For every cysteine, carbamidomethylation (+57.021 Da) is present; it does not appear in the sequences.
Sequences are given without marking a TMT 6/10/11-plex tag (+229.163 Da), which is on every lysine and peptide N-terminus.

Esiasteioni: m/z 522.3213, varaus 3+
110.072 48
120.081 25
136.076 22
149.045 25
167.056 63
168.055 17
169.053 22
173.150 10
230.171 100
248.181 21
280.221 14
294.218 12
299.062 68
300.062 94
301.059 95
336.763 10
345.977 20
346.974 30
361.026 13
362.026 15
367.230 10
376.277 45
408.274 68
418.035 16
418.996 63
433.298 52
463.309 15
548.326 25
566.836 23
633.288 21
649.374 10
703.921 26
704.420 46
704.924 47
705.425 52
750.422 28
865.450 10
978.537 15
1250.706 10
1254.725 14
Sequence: KIN[+0.9840]TTN[+0.9840]GK - secure
PTMs: deamidation on N3 and deamidation on N6 | Chemical formula: C60[13C]12H124N13[15N]3O21 | Theoretical neutral mass: 1563.9441 Da | Intensity explained: 29% | Protein match: Interleukin-6 receptor subunit alpha (Il6ra, P22272) | Residues: 148-155 | Precursor neutral mass: 1563.942 Da
Marked peaks:
110.072 48 none
120.081 25 none
136.076 22 none
149.045 25 none
167.056 63 none
168.055 17 none
169.053 22 none
173.150 10 none
230.171 100 whole tag
248.181 21 none
280.221 14 none
294.218 12 b1++
299.062 68 none
300.062 94 none
301.059 95 none
336.763 10 none
345.977 20 none
346.974 30 none
361.026 13 none
362.026 15 none
367.230 10 none
376.277 45 y1+
408.274 68 b3++
418.035 16 none
418.996 63 none
433.298 52 y2+
463.309 15 none
548.326 25 y3+
566.836 23 b6++
633.288 21 none
649.374 10 y4+
703.921 26 none
704.420 46 none
704.924 47 none
705.425 52 none
750.422 28 y5+
865.450 10 y6+
978.537 15 y7+
1250.706 10 none
1254.725 14 none

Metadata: The biological material was derived from Mus musculus. Sample conditions: strain: C57BL/6J; material: pancreatic islets.